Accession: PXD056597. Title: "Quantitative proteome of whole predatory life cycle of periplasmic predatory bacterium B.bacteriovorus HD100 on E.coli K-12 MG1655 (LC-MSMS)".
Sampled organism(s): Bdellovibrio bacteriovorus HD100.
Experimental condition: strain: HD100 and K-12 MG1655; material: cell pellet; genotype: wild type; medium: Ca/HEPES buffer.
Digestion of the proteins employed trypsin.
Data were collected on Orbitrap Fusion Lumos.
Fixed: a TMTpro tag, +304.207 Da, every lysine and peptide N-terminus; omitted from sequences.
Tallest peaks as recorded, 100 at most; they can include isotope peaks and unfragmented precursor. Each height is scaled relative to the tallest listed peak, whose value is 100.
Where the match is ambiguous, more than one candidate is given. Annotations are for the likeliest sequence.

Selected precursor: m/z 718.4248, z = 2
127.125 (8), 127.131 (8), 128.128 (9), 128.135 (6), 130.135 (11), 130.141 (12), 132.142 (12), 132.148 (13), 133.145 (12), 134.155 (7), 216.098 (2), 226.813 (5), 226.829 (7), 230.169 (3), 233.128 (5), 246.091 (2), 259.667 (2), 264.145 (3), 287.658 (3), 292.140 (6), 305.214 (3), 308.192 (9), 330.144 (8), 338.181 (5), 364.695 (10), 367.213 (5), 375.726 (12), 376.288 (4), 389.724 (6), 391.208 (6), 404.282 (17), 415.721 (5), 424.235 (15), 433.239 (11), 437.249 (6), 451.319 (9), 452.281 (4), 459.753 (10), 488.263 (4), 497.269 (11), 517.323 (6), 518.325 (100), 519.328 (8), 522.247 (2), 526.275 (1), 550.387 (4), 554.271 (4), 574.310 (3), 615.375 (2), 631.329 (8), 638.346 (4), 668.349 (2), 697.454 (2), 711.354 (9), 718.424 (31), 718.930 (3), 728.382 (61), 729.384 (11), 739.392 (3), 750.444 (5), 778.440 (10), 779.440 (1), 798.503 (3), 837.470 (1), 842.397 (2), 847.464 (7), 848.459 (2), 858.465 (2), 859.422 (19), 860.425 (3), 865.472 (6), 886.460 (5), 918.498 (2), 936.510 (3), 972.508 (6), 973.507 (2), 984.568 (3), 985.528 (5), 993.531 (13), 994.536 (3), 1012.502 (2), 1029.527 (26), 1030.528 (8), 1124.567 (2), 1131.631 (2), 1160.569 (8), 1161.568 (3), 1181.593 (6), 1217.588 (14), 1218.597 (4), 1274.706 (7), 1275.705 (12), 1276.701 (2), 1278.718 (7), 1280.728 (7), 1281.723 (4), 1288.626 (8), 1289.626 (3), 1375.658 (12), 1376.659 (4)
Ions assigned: 451.319 -> y1+ +K | 550.387 -> y2+ +V | 697.454 -> y3+ +F | 798.503 -> y4+ +T | 984.568 -> y6+ +GE | 452.281 -> b1+ +F | 638.346 -> b3+ +GE | 739.392 -> b4+ +T | 886.460 -> b5+ +F | 985.528 -> b6+ +V | 858.465 -> a5+ | 718.424 -> precursor++ | 305.214 -> intact tag | 127.125 -> tag reporter | 127.131 -> tag reporter | 128.128 -> tag reporter | 128.135 -> tag reporter | 130.135 -> tag reporter | 130.141 -> tag reporter | 132.142 -> tag reporter | 132.148 -> tag reporter | 133.145 -> tag reporter | 134.155 -> tag reporter | 718.930 -> precursor++ isotope
Possible peptides:
1) FGETFVK: 0.90
Mods: only the fixed ones
Molecular formula: C56[13C]14H108N10[15N]4O17
Theoretical neutral mass: 1434.8368 Da
Precursor mass error: -1.2 ppm
Cleavages seen: 5 of 6
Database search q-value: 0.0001
Likely co-fragmented peptide: VNPYSAGMGLMPGHVYR (3+, m/z 718.37): 338.181 -> y2+ | 437.249 -> y3+ | 518.325 -> b2+ | 574.310 -> y4+ | 615.375 -> b3+ | 631.329 -> y5+ | 728.382 -> y6+ | 778.440 -> b4+ | 859.422 -> y7+ | 865.472 -> b5+ | 936.510 -> b6+ | 972.508 -> y8+ | 993.531 -> b7+ | 1029.527 -> y9+ | 1124.567 -> b8+ | 1160.569 -> y10+ | 1181.593 -> b9+ | 1217.588 -> y11+ | 1288.626 -> y12+ | 1375.658 -> y13+